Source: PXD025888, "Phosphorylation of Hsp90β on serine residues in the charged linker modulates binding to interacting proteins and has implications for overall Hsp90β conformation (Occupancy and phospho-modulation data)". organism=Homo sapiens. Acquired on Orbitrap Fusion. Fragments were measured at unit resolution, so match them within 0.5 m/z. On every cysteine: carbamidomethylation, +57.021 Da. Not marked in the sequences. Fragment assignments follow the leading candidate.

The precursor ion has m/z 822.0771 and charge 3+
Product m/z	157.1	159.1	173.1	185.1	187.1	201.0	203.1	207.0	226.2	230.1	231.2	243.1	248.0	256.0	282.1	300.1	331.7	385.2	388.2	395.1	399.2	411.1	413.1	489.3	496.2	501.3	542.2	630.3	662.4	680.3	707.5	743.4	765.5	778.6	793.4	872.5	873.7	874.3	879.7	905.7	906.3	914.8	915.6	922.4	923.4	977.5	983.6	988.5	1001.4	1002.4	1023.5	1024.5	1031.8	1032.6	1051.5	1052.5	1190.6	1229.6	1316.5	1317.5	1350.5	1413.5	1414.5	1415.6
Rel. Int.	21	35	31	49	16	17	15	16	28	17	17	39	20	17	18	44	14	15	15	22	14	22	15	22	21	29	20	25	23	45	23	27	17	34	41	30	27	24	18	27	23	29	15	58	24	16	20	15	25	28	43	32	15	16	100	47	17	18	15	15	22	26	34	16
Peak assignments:
226.2	y2 +AK[Label:13C(6)15N(2)]
187.1	y3++ +F
501.3	y4 +Q
630.3	y5 +E
743.4	y6 +L
872.5	y7 +E
1001.4	y8 +E
1229.6	y10 +DL
1316.5	y11 +S
1413.5	y12 +P
707.5	y12++
395.1	b3 +R[Label:13C(6)15N(4)]ID
496.2	b4 +T
680.3	b6 +PS
793.4	b7 +L
922.4	b8 +E
1051.5	b9 +E
1350.5	b12 +PSD
983.6	y8-H2O
662.4	b6-H2O
765.5	a7
1023.5	a9
923.4	b8 M+1
1052.5	b9 M+1
1317.5	y11 M+1
Peptide call: R[Label:13C(6)15N(4)]IDTPSLEEPSDLEELEQFAK[Label:13C(6)15N(2)] (almost certain, 99%)
Mass error: -1.7 ppm; Backbone bonds with an ion: 16 of 20; Organism: Homo sapiens; Measured neutral mass: 2463.209 Da; Order not shown by the fragments: R1-D3, P5-S6, A20-K21